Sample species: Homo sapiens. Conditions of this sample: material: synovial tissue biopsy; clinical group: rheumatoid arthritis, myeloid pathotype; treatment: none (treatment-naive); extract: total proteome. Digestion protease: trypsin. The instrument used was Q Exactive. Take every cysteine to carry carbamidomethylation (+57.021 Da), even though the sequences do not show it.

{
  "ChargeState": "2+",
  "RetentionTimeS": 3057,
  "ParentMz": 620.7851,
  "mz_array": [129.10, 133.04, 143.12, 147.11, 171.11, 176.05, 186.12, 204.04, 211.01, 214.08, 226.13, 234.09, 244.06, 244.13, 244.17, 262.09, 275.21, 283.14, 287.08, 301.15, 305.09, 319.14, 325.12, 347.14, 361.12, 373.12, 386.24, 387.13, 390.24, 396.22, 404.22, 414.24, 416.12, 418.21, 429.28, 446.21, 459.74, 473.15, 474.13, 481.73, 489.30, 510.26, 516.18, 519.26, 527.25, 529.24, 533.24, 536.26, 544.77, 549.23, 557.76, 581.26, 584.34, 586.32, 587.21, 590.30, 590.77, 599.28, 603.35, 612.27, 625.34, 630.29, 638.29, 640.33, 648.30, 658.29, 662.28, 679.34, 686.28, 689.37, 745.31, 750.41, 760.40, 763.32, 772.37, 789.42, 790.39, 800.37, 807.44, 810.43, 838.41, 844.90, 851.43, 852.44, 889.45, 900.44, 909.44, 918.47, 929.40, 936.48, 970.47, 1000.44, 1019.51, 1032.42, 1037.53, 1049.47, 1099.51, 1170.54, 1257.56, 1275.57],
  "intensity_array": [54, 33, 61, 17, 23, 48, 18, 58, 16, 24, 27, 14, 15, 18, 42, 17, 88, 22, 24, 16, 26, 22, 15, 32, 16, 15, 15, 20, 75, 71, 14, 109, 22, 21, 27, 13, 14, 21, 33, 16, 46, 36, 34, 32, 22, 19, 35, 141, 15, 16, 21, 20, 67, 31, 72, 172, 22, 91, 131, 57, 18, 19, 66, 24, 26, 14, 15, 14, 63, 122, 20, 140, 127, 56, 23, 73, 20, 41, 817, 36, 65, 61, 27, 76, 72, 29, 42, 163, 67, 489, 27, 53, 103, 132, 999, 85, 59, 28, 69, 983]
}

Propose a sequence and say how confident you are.
[Carbamyl]-CTEGFNVDKK, highly likely

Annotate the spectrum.
147.11: y(1) | 275.21: y(2) | 390.24: y(3) | 489.30: y(4) | 603.35: y(5) | 750.41: y(6) | 807.44: y(7) | 404.22: y(7)^2+ | 936.48: y(8) | 1037.53: y(9) | 519.26: y(9)^2+ | 204.04: b(1) | 305.09: b(2) | 129.10: y(1)-18 | 586.32: y(5)-17 | 789.42: y(7)-18 | 918.47: y(8)-18 | 459.74: y(8)-18^2+ | 1019.51: y(9)-18 | 510.26: y(9)-18^2+ | 287.08: b(2)-18 | 416.12: b(3)-18 | 473.15: b(4)-18 | 176.05: a(1) | 612.27: prec-17^2+ | 244.13: int(DK) | 319.14: int(GFN) | 418.21: int(GFNV) | 133.04: immonium C(cam)